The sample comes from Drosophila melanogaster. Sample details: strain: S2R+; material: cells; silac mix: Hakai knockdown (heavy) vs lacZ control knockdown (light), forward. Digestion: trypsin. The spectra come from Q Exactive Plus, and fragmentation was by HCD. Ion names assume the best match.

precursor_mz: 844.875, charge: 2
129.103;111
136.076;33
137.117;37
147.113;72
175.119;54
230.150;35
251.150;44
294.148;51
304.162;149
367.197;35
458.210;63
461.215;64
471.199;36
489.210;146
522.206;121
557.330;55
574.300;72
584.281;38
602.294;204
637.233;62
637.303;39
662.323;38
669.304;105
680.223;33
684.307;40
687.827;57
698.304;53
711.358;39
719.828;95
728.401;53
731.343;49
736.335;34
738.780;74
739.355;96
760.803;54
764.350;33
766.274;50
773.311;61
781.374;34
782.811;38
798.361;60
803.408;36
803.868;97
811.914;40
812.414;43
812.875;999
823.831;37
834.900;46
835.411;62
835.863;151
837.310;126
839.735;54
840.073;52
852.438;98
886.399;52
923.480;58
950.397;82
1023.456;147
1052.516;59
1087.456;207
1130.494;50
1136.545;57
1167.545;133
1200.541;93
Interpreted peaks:
147.113,y1 +K
294.148,y2 +M(ox)
522.206,y3 +C(nem)
637.233,y4 +D
766.274,y5 +E
837.310,y6 +A
950.397,y7 +L
1087.456,y8 +H
1200.541,y9 +L
669.304,y10^2 +H
719.828,y11^2 +T
489.210,b4
602.294,b5 +L
739.355,b6 +H
852.438,b7 +L
923.480,b8 +A
1052.516,b9 +E
1167.545,b10 +D
584.281,b10^2
698.304,b11^2 +C(nem)
129.103,y1-18
230.150,y2-64
458.210,y3-64
773.311,y6-64
886.399,y7-64
1023.456,y8-64
1136.545,y9-64
637.303,y10-64^2
687.827,y11-64^2
471.199,b4-18
461.215,a4
574.300,a5
711.358,a6
812.875,precursor-64^2
835.863,precursor-18^2
251.150,int(HL)
136.076,Imm-Y
Best candidate: YSTHLHLAEDC(nem)M(ox)K [99%]
Modifications: N-ethylmaleimide on C11 and oxidation on M12
Molecular formula: C72H109N19O24S2
Monoisotopic mass: 1687.7334 Da
Share of listed intensity explained: 74%
Order taken from the database: Y1-S2